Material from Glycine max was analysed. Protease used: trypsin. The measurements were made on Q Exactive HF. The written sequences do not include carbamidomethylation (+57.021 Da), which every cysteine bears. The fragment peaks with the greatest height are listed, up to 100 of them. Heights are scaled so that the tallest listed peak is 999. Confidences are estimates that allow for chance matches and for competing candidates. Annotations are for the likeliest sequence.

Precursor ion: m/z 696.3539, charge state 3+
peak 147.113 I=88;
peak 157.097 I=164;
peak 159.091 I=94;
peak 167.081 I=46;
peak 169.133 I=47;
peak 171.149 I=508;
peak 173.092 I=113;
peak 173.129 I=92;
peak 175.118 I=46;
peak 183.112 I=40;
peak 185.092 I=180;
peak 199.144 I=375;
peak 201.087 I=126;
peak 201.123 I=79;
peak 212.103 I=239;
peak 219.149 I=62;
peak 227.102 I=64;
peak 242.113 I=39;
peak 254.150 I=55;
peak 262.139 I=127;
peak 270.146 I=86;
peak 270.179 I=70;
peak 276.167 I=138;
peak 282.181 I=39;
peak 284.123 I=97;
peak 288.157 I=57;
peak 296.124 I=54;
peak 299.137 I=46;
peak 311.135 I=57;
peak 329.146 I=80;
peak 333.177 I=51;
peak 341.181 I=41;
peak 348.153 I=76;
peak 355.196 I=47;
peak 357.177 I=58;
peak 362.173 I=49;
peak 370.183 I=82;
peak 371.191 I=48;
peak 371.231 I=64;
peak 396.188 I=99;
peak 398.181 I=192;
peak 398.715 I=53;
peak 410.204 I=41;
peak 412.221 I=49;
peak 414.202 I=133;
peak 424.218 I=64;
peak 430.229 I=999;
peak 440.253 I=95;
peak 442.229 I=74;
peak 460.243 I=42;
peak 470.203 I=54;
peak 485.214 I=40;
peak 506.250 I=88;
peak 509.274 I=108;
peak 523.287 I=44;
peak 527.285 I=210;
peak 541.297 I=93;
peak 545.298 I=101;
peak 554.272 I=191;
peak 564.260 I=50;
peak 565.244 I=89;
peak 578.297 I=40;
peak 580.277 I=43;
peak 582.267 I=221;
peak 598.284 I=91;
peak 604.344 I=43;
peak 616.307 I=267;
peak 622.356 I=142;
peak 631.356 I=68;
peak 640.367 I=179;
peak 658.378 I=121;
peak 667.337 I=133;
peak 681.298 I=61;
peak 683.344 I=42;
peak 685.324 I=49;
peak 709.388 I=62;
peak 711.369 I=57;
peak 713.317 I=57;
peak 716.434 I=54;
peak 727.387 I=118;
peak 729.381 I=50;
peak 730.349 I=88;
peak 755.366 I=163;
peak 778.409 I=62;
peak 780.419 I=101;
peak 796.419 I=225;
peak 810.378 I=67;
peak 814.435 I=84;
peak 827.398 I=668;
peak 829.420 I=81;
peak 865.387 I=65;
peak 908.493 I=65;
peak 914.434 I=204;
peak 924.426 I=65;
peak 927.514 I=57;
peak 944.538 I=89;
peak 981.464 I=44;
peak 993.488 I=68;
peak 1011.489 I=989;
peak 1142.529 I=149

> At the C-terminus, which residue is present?
K, that is, lysine.

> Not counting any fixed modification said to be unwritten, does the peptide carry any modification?
Nope.

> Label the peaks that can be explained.
y1 +K at 147.113, y2 +D at 262.139, y3 +A at 333.177, y4 +P at 430.229, y5 +W at 616.307, y6 +N at 730.349, y7 +P at 827.398, y7 2+ at 414.202, y8 +S at 914.434, y9 +P at 1011.489, y9 2+ at 506.250, y10 +M at 1142.529, b2 +VV at 199.144, b3 +A at 270.179, b4 +T at 371.231, b6 +SS at 545.298, b7 +I at 658.378, y4-H2O at 412.221, y6-NH3 at 713.317, y7-NH3 at 810.378, y9-H2O at 993.488, b5-H2O at 440.253, b6-H2O at 527.285, b7-H2O at 640.367, b8-H2O at 727.387, b9-H2O at 814.435, b10-H2O at 927.514, a2 at 171.149, int PS-CO at 157.097, int PS-H2O at 167.081, int AT at 173.092, int SI-CO at 173.129, int SI-H2O at 183.112, int PS at 185.092, int SI at 201.123, int PN at 212.103, int SSI-H2O at 270.146, int PAD at 284.123, int SSI at 288.157, int SPN at 299.137, int PSPN at 396.188, int PNW at 398.181, int WPAD at 470.203, int SPNW at 485.214, int PSPNW at 582.267, int PNWPAD at 681.298, immonium W at 159.091

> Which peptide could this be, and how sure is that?
VVATSSISSIMPSPNWPADK (99%)